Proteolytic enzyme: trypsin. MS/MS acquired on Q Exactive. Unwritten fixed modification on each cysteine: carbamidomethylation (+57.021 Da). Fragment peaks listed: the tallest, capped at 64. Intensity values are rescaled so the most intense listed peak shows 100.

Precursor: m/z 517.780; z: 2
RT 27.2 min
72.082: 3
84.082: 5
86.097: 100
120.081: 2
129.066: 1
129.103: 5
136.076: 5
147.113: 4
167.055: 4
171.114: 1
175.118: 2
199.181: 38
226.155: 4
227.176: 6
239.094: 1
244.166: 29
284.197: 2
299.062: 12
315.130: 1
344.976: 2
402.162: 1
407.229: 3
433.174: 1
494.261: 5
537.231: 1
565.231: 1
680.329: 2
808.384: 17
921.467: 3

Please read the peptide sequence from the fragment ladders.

The neutral mass of the precursor (m/z 517.780, 2+) is 1033.545 Da.

Start at 19.018 (water plus a proton) and follow the y series from the C-terminus:
y1 147.113: +128.095 = K
y2 244.166: +97.053 = P
y3 407.229: +163.063 = Y
y4 494.261: +87.032 = S
y ion 680.329: +186.068 = perhaps W, or A + D, or E + G (order unknown)
y ion 808.384: +128.055 = perhaps Q, or A + G (order unknown)
y ion 921.467: +113.083 = L/I
Intact peptide (MH+) less the final y ion: 113.09 = L/I

b ladder (N-terminus first), start = proton (1.007):
b2 227.176: +226.169 = a mass that would fit L/I + L/I
b3 284.197: +57.021 = G

From b 284.197, y 680.329 and the neutral mass: 71.03 = A

These steps get as far as LLGA(186.068 Da)SYPK, leaving the gaps open. Any L could be I.

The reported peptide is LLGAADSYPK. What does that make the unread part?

186.068 Da is AD, whose residues add up to 186.064.
Calculated mass 1033.544 Da; observed 1033.545 Da.

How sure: very strong
Annotation: Imm-L/I (86.10); a_2 (199.18); y_2 (244.17); y_8 (808.38); b_2 (227.18); Imm-K-NH3 (84.08); y_1-H2O (129.10); y_4 (494.26); Imm-Y (136.08); y_1 (147.11); y_2-H2O (226.16); y_3 (407.23); y_9 (921.47); y_6 (680.33); b_3 (284.20); GAAD internal (315.13); LG internal (171.11); GA internal (129.07)